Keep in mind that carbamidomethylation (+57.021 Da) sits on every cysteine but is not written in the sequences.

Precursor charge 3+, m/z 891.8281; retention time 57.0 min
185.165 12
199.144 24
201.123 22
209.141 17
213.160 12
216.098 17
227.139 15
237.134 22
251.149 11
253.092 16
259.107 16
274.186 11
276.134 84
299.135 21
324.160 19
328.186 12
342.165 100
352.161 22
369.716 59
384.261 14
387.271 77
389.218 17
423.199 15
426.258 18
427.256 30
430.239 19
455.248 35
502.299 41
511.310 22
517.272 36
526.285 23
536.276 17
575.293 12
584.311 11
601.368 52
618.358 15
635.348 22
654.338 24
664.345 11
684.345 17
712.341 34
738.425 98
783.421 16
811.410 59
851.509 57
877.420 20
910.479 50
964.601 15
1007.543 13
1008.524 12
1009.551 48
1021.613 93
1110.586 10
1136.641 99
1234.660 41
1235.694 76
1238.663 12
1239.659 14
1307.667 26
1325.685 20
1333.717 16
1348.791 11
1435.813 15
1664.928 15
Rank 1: FQLADHVVVTGASLVN[+0.9840]GLLHVDLVR
Posterior probability: 0.99
Calculated mass: 2672.4650 Da; Share of listed intensity explained: 72%; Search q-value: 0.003; Residues the ladder does not order: F1-Q2, A4-H6, V24-R25
Fragment matches: y2+ 274.19, y3+ 387.27, y4+ 502.30, y5+ 601.37, y6+ 738.43, y6++ 369.72, y7+ 851.51, y7++ 426.26, y8+ 964.60, y9+ 1021.61, y9++ 511.31, y10+ 1136.64, y11++ 618.36, y12+ 1348.79, y13+ 1435.81, y16+ 1664.93, b2+ 276.13, b3+ 389.22, b6+ 712.34, b7+ 811.41, b8+ 910.48, b9+ 1009.55, b10+ 1110.59, b11++ 584.31, b12+ 1238.66, b13+ 1325.69, b2-NH3+ 259.11, b13-H2O+ 1307.67, b13-H2O++ 654.34, a6+ 684.35, internal-LV-CO 185.17, internal-VV 199.14, internal-VT 201.12, internal-HV-CO 209.14, internal-LV 213.16, internal-GAS 216.10, internal-HV 237.13, internal-LH 251.15, internal-DH 253.09, internal-LVN[+0.9840] 328.19, internal-DHV 352.16, internal-ADHV 423.20, internal-VDLV 427.26, b12+ isotope 1239.66

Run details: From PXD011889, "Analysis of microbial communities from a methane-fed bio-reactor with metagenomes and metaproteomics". Recorded for this sample: organism: bioreactor microbial community (Methylocystis, Pseudoxanthomonas, Meiothermus); treatment: methane with selenate as electron acceptor. Proteins were subjected to digestion with trypsin. The mass spectrometer used was Q Exactive Plus, with HCD as the fragmentation method.